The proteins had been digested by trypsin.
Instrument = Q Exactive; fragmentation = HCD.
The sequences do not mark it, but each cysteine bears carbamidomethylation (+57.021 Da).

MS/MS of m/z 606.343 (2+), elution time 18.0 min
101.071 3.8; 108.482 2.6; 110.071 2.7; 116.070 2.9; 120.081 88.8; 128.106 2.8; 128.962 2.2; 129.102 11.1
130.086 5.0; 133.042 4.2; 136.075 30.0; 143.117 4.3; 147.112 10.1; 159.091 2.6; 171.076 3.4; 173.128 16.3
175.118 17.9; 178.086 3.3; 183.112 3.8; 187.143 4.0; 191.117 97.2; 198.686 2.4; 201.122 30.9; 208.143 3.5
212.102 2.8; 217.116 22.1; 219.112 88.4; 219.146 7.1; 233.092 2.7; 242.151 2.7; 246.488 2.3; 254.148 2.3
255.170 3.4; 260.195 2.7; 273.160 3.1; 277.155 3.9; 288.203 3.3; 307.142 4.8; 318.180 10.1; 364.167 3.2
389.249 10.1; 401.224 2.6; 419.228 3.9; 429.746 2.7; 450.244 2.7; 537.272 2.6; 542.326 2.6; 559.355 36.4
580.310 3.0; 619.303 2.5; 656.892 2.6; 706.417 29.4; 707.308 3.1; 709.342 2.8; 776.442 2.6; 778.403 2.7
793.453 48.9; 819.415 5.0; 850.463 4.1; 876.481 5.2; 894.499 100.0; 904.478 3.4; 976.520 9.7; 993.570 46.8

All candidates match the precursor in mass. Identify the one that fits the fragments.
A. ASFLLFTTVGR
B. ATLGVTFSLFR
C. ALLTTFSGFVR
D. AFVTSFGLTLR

Candidate D. Ion matches (b and y): 3 for A, 1 for B, 1 for C and 11 for D.

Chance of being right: 99%
Peak labels:
m/z 894.499: y8
m/z 191.117: a2
m/z 120.081: F immonium
m/z 219.112: b2
m/z 793.453: y7
m/z 993.570: y9
m/z 559.355: y5
m/z 201.122: int(VT)
m/z 706.417: y6
m/z 175.118: y1
m/z 173.128: int(VT-CO)
m/z 318.180: b3
m/z 389.249: y3
m/z 876.481: y8-H2O
m/z 419.228: b4
m/z 183.112: int(VT-H2O)
m/z 288.203: y2
m/z 542.326: y5-NH3